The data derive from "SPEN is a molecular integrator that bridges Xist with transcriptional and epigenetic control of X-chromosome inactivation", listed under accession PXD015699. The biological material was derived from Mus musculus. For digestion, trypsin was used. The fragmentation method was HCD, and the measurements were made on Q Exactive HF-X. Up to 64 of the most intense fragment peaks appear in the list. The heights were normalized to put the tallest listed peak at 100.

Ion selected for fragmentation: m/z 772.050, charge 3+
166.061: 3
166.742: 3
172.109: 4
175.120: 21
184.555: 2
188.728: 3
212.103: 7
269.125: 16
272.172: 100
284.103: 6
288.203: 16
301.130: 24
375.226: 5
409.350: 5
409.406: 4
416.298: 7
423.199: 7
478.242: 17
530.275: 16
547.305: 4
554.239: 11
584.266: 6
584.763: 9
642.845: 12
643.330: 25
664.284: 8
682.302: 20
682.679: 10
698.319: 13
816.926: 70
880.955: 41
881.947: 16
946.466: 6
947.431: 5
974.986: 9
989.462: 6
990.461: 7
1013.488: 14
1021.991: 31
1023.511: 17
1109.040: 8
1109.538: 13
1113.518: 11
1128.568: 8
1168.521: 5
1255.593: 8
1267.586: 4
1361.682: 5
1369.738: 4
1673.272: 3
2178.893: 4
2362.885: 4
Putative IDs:
1) PGGGPGMGAPGGHPKPPHRGGGEPR 0.90
Modifications: none; Theoretical neutral mass: 2313.1297 Da; Bonds covered: 11 of 24; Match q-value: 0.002; Protein's organism: Mus musculus; Order not fixed by the main ion series: G8-A9, P10-H13, P14-K15, P16-E23
What each peak is: 175.120 [y1]; 212.103 [b3]; 269.125 [b4]; 272.172 [y2]; 423.199 [b6]; 530.275 [y10++]; 554.239 [b7]; 642.845 [y12++]; 664.284 [b9-H2O]; 682.302 [b9]; 816.926 [y16++]; 880.955 [y18++]; 946.466 [y19++]; 974.986 [y20++]; 1013.488 [b23-NH3++]; 1021.991 [b23++]; 1023.511 [y21++]; 1109.040 [y24++]; 1109.538 [y24++ 13C]; 1255.593 [b15]